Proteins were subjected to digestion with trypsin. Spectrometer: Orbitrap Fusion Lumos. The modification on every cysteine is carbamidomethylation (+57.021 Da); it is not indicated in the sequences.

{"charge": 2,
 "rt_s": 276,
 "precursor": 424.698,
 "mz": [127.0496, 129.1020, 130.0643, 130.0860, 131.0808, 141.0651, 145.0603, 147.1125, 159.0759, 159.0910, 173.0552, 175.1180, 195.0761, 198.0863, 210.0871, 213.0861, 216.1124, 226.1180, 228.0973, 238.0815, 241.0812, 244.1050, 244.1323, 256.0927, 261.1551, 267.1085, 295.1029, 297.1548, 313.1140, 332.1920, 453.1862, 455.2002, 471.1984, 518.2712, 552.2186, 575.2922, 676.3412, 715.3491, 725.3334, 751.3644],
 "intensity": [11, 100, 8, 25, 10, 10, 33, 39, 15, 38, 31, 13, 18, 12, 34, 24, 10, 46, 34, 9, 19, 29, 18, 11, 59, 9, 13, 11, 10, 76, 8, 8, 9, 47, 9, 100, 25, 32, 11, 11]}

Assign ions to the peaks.
y1-H2O	129.1020
y1-NH3	130.0860
int. GT-CO	131.0808
int. GT-H2O	141.0651
a2	145.0603
y1	147.1125
int. GT	159.0759
imm(W)	159.0910
b2	173.0552
int. GW-CO	216.1124
int. GW	244.1050
b3-H2O	256.0927
y2	261.1551
b4-H2O	313.1140
y3	332.1920
y4	518.2712
y5	575.2922
y6	676.3412
y7-H2O	715.3491

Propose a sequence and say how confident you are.
DGTGWANK
ID confidence: very high

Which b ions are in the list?
b2.